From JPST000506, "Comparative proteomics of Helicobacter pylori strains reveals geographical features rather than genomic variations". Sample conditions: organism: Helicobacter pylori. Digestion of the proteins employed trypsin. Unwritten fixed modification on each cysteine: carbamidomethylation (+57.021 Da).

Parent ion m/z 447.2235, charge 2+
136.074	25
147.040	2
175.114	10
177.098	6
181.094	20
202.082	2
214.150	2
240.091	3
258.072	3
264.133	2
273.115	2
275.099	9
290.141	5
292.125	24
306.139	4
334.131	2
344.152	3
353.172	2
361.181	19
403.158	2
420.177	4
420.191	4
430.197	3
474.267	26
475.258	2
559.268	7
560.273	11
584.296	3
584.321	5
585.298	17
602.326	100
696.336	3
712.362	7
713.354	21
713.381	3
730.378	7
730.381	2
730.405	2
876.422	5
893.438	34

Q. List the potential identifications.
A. YQQIADR (almost certain, 99%)

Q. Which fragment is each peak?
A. 290.141 y2, 361.181 y3, 474.267 y4, 602.326 y5, 730.381 y6, 292.125 b2, 420.191 b3, 273.115 y2-NH3, 344.152 y3-NH3, 584.321 y5-H2O, 585.298 y5-NH3, 712.362 y6-H2O, 713.354 y6-NH3, 275.099 b2-NH3, 403.158 b3-NH3, 264.133 a2, 893.438 p, 136.074 immonium Y

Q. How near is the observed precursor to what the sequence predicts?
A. The computed m/z is 447.2274; the error is therefore -8.8 ppm.